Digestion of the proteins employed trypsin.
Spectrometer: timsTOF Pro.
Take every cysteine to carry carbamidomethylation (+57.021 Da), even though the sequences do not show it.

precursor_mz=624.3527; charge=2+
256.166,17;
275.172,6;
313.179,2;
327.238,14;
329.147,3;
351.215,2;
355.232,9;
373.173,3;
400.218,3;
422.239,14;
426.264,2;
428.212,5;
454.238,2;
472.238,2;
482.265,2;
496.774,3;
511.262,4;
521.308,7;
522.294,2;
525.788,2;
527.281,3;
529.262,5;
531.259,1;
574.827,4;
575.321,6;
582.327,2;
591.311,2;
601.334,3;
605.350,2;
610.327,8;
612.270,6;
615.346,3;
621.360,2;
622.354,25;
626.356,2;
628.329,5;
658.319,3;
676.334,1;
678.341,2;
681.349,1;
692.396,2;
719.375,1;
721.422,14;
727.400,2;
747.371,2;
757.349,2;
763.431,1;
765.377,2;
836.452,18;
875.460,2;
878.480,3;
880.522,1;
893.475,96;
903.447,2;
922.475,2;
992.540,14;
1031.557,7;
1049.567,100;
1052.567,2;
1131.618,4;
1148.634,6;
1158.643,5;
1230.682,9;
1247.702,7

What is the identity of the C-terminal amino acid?
Lysine (K).

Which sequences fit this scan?
VVGVGDVTVFGAK (0.99)

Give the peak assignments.
y3 275.172, y4 422.239, y5 521.308, y6 622.354, y7 721.422, y8 836.452, y9 893.475, y10 992.540, y10 2+ 496.774, y11 1049.567, y12 1148.634, y12 2+ 574.827, b3 256.166, b4 355.232, b6 527.281, b7 626.356, b8 727.400, y9-H2O 875.460, y11-H2O 1031.557, y12-NH3 1131.618, a4 327.238, parent-H2O 2+ 615.346, parent 1247.702, internal GVGD 329.147, internal GDVT 373.173

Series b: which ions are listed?
b3, b4, b6, b7 and b8.

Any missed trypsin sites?
Missed sites: 0.